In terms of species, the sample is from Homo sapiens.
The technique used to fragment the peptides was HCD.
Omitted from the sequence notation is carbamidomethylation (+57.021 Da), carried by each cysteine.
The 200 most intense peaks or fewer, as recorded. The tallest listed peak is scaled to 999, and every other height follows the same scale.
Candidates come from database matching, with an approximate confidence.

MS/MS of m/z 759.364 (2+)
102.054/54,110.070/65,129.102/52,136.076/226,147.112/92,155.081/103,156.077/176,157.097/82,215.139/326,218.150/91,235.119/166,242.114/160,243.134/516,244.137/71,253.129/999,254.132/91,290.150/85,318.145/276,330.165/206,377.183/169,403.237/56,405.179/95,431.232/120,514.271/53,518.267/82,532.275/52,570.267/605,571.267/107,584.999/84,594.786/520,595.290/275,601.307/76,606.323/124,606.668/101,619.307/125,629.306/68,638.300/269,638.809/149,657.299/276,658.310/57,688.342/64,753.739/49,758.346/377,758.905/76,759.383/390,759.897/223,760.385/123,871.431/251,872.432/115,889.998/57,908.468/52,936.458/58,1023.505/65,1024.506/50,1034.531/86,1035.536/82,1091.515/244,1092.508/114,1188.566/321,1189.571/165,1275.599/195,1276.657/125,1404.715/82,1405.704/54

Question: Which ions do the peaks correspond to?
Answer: 156.077 y1, 253.129 y2, 570.267 y5, 657.299 y6, 871.431 y8, 1091.515 y10, 1188.566 y11, 594.786 y11(2+), 1275.599 y12, 638.300 y12(2+), 243.134 b2, 330.165 b3, 235.119 y2-H2O, 215.139 a2, 155.081 internal PG, 242.114 internal SPG, 318.145 internal PGY, 405.179 internal SPGY, 532.275 internal PGYLT, 619.307 internal PGYLTS, 102.054 imm E, 110.070 imm H, 136.076 imm Y, 244.137 b2 iso1, 254.132 y2 iso1, 571.267 y5 iso1, 595.290 y11(2+) iso1, 872.432 y8 iso1, 1189.571 y11 iso1

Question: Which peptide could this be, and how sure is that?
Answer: IESPGYLTSPGYPH (confidence 99%)

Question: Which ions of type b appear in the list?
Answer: b2 and b3.

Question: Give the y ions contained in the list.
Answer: y1, y2, y5, y6, y8, y10, y11 and y12.